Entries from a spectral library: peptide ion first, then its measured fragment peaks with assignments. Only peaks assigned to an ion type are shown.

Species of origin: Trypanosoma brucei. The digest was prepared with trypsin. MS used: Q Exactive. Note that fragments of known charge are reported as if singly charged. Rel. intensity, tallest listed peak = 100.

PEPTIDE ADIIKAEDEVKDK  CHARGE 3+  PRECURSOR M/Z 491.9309
peak 129.1025 100 [y1-H2O]
peak 130.0864 15 [y1-NH3]
peak 147.1130 21 [y1]
peak 159.0769 21 [a2]
peak 187.0716 19 [b2]
peak 262.1394 18 [y2]
peak 300.1567 11 [b3]
peak 390.2350 15 [y3]
peak 862.4132 14 [y7]
peak 933.4521 52 [y8]
peak 1061.5477 81 [y9]
peak 1174.6345 34 [y10]
peak 1402.7434 34 [y12]
Chance of being right: 99%

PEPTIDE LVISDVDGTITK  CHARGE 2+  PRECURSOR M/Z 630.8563
peak 129.1027 61 [y1-H2O]
peak 130.0867 15 [y1-NH3]
peak 147.1132 26 [y1]
peak 159.0768 18 [int GT]
peak 173.1290 20 [int IS-CO]
peak 185.1653 100 [a2]
peak 201.1240 18 [int IS]
peak 213.1603 58 [b2]
peak 248.1611 13 [y2]
peak 519.3150 23 [y5]
peak 634.3395 24 [y6]
peak 733.4092 14 [y7]
peak 848.4343 26 [y8]
peak 935.4699 65 [y9]
peak 1048.5555 61 [y10]
Chance of being right: 99%

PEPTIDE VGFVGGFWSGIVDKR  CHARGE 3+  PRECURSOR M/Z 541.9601
peak 120.0813 100 [Imm-F]
peak 129.1026 9 [a2]
peak 157.0975 11 [b2]
peak 159.0920 26 [Imm-W]
peak 175.1194 12 [y1]
peak 177.1026 10 [int GF-CO]
peak 205.0975 10 [int GF]
peak 214.1187 3 [int VGG]
peak 219.1496 17 [int FV-CO]
peak 247.1445 3 [int FV]
peak 262.1190 5 [int GGF]
peak 303.2144 47 [y2]
peak 304.1662 19 [b3]
peak 361.1884 4 [int GFVG]
peak 418.2445 5 [y3]
peak 448.1969 4 [int GGFW]
peak 517.3114 9 [y4]
peak 630.3958 5 [y5]
peak 687.4165 29 [y6]
peak 774.4480 58 [y7]
peak 943.5006 5 [y8-NH3]
peak 960.5274 40 [y8]
peak 1107.5978 8 [y9]
peak 1164.6204 13 [y10]
peak 1221.6406 64 [y11]
peak 1320.7089 20 [y12]
peak 1467.7797 4 [y13]
peak 1524.7997 11 [y14]
Chance of being right: 99%

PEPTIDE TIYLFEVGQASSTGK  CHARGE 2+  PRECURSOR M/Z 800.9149
peak 101.0712 10 [Imm-Q]
peak 120.0811 62 [Imm-F]
peak 129.1026 39 [y1-H2O]
peak 130.0860 8 [y1-NH3]
peak 136.0759 93 [Imm-Y]
peak 147.1133 17 [y1]
peak 159.0781 8 [int AS]
peak 187.1443 100 [a2]
peak 215.1399 64 [b2]
peak 249.1595 26 [int IY-CO]
peak 277.1541 15 [int IY]
peak 360.1899 6 [b3-H2O]
peak 378.2026 56 [b3]
peak 392.2141 7 [y4]
peak 479.2448 19 [y5]
peak 550.2808 21 [y6]
peak 735.3607 91 [y8]
peak 834.4413 40 [y9]
peak 945.4551 6 [y10-H2O]
peak 963.4676 32 [y10]
peak 1093.4978 6 [y11-NH3]
peak 1110.5468 37 [y11]
peak 1223.6144 5 [y12]
peak 1386.6819 5 [y13]
Chance of being right: 99%

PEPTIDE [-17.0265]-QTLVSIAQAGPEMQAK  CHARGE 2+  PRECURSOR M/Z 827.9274
peak 101.0716 17 [Imm-Q]
peak 129.1022 15 [y1-H2O]
peak 147.1127 11 [y1]
peak 169.0973 12 [int VS-H2O]
peak 187.1073 10 [int VS]
peak 200.1410 8 [y2-H2O]
peak 201.1235 16 [y2-NH3]
peak 218.1490 17 [y2]
peak 308.1615 11 [b3-H2O]
peak 326.1695 36 [b3]
peak 397.2430 44 [a4]
peak 425.2384 52 [b4]
peak 477.2509 18 [y4]
peak 486.2028 9 [int PEMQ]
peak 494.2617 62 [b5-H2O]
peak 512.2733 39 [b5]
peak 607.3446 12 [b6-H2O]
peak 703.3345 9 [y6]
peak 760.3641 100 [y7]
peak 831.4017 58 [y8]
peak 942.4384 24 [y9-NH3]
peak 1030.5023 59 [y10]
peak 1143.5917 7 [y11]
Chance of being right: 99%